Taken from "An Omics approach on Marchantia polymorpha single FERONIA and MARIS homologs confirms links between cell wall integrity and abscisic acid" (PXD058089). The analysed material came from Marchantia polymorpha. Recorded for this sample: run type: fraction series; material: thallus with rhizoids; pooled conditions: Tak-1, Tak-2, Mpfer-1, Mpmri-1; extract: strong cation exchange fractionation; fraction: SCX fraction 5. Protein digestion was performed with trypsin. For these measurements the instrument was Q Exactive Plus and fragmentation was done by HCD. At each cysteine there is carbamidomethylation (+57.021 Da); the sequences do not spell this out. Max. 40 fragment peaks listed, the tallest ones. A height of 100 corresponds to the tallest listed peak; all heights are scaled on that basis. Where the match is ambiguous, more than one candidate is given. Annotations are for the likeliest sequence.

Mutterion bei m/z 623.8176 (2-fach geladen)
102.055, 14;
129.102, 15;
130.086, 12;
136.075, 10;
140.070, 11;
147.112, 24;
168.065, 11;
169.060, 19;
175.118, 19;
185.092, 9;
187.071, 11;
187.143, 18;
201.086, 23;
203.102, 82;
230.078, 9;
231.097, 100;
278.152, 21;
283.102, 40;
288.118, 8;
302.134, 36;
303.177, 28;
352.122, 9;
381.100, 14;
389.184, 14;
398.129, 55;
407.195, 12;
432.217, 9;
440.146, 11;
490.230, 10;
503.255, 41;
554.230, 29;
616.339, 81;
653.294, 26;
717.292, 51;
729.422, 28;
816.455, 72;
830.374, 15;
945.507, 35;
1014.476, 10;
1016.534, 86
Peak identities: 102.055 -> imm. E; 175.118 -> y1; 201.086 -> internal EA; 203.102 -> a2; 231.097 -> b2; 288.118 -> internal AES; 302.134 -> b3; 303.177 -> y2; 432.217 -> y3; 503.255 -> y4; 616.339 -> y5; 729.422 -> y6; 816.455 -> y7; 1016.534 -> y9
Shortlist:
#1 TEAESIIAEQR - 99%
Modified residues: none | Mass error: +0.4 ppm | Cleavages seen: 9 of 10 | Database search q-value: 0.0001